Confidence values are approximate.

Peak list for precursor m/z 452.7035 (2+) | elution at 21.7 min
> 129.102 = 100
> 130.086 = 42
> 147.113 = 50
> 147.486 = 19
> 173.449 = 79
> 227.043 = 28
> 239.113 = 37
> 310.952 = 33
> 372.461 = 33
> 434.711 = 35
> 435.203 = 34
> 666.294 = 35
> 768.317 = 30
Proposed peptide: THTDSSEK, probable, 90%
Modified residues: none
Calculated monoisotopic mass: 903.3934 Da
Precursor mass error: -1.0 ppm
Intensity explained: 48%
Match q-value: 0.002
Species: Homo sapiens
Order taken from the database: T1-H2, T3-E7
Identified fragments:
129.10: y1-H2O
130.09: y1-NH3
147.11: y1
239.11: b2
666.29: y6

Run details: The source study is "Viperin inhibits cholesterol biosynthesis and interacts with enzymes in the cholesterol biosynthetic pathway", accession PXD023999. The sample analysed here came from Homo sapiens. The study asks how the antiviral protein viperin affects cholesterol biosynthesis and which proteins it binds. FLAG-tagged viperin or empty vector was expressed in HEK293T cells, and anti-FLAG immunoprecipitates were analysed by label-free proteomics in triplicate to define the viperin interactome. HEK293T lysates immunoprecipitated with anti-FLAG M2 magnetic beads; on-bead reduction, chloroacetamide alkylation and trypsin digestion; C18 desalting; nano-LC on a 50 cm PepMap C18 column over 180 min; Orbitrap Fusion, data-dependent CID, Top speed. Conditions of this sample: strain: HEK293T; material: cells; genotype: 3x-FLAG empty vector; treatment: anti-FLAG pull-down; extract: anti-FLAG immunoprecipitation. The digestion used trypsin. Fragmentation: HCD; instrument: Orbitrap Fusion.